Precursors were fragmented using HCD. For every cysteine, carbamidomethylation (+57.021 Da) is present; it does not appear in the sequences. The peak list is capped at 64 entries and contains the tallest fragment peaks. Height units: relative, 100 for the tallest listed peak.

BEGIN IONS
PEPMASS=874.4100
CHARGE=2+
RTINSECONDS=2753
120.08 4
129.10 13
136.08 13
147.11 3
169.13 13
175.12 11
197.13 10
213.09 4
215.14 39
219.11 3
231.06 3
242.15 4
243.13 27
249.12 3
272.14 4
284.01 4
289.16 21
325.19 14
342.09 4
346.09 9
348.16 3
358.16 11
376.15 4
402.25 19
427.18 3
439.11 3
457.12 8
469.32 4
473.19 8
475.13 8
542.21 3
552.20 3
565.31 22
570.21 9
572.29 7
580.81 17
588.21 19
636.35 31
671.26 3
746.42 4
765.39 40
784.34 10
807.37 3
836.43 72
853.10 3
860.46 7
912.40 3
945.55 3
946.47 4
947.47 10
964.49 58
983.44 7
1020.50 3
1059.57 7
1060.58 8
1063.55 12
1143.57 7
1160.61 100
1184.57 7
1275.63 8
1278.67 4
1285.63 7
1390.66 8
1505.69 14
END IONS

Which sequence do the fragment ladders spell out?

Neutral mass 1746.805 Da (precursor m/z 874.4100, 2+).

Starting from water plus a proton (19.018), the y series reads from the C-terminus:
y1 175.12: +156.10 = R
y2 289.16: +114.04 = N
y3 402.25: +113.09 = L/I
y4 565.31: +163.06 = Y
y5 636.35: +71.04 = A
y6 765.39: +129.04 = E
y7 836.43: +71.04 = A
y8 964.49: +128.06 = Q
y9 1063.55: +99.06 = V
y10 1160.61: +97.06 = P
y11 1275.63: +115.02 = D
y12 1390.66: +115.03 = D
y13 1505.69: +115.03 = D
The whole peptide (MH+) lies 242.12 above the last y ion, matching a mass that would fit E + L/I, or K + N

The b-ion series, read from the N-terminus, with a start of 1.007 (one proton):
b2 243.13: +242.12 = a mass that would fit E + L/I, or K + N
b3 358.16: +115.03 = D
b4 473.19: +115.03 = D
b5 588.21: +115.02 = D
b7 784.34: +196.13 = a mass that would fit P + V
b8 912.40: +128.06 = Q
b9 983.44: +71.04 = A

From these steps alone: <gap 242.12>DDDPVQAEAYLNR. I and L are not distinguished.

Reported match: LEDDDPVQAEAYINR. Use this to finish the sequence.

LE weighs 242.127, for the gap of 242.12.
Calculated mass 1746.806 Da; observed 1746.805 Da.

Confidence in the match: confident
Labelled peaks:
ion	m/z
y1	175.12
y2	289.16
y3	402.25
y4	565.31
y5	636.35
y6	765.39
y7	836.43
y8	964.49
y9	1063.55
y10	1160.61
y10^2	580.81
y11	1275.63
y12	1390.66
y13	1505.69
b2	243.13
b3	358.16
b4	473.19
b5	588.21
b7	784.34
b8	912.40
b9	983.44
y2-NH3	272.14
y8-H2O	946.47
y8-NH3	947.47
y10-NH3	1143.57
y10-NH3^2	572.29
b5-H2O	570.21
a2	215.14
PV-CO internal	169.13
PV internal	197.13
DP internal	213.09
DD internal	231.06
PVQ internal	325.19
DDD internal	346.09
DDPV internal	427.18
EDDD internal	475.13
Imm-Y	136.08